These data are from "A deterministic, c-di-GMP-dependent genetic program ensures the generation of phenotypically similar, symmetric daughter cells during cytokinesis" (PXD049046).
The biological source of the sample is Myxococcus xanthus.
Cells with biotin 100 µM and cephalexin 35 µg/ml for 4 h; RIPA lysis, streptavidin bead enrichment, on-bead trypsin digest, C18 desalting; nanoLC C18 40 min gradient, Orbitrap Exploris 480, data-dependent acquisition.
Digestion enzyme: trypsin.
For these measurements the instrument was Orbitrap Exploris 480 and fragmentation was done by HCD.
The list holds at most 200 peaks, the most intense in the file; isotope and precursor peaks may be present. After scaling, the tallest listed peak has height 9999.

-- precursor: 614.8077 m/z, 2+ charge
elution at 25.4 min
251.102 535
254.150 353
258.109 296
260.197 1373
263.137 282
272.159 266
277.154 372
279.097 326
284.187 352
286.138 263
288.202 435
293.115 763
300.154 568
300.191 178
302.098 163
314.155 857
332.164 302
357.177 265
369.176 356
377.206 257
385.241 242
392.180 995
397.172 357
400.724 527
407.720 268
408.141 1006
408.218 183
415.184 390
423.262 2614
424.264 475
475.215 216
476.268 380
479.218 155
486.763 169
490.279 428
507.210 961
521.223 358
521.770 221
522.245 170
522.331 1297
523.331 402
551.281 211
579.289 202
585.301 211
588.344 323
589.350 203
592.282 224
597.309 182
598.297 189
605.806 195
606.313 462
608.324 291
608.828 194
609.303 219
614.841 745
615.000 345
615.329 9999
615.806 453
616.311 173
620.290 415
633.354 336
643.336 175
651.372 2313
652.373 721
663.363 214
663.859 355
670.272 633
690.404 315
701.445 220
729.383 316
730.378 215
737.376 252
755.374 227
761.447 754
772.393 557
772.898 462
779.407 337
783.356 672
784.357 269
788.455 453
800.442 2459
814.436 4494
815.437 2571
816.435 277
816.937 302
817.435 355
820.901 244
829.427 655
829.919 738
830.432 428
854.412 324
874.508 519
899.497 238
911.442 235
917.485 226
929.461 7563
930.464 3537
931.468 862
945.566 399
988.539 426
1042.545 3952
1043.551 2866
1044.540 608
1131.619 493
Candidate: GELDYEVYLK
Estimated probability: 0.99
Chemical formula: C57H85N11O19 | Intensity explained: 55% | Observed mass: 1227.601 Da
Fragment ions:
* 251.102 = int DY-CO
* 260.197 = y2
* 263.137 = int VY
* 272.159 = a3
* 277.154 = int YL
* 279.097 = int DY
* 293.115 = int YE
* 300.154 = b3
* 392.180 = int LDY
* 397.172 = b4-H2O
* 407.720 = y6²⁺
* 408.141 = int DYE
* 408.218 = y6²⁺ M+1
* 415.184 = b4
* 423.262 = y3
* 424.264 = y3 M+1
* 507.210 = int DYEV
* 521.223 = int ELDY
* 521.770 = y8²⁺
* 522.331 = y4
* 523.331 = y4 M+1
* 605.806 = p-H2O²⁺
* 633.354 = y5-H2O
* 651.372 = y5
* 652.373 = y5 M+1
* 814.436 = y6
* 815.437 = y6 M+1
* 816.435 = y6 M+2
* 911.442 = y7-H2O
* 929.461 = y7
* 930.464 = y7 M+1
* 931.468 = y7 M+2
* 1042.545 = y8
* 1043.551 = y8 M+1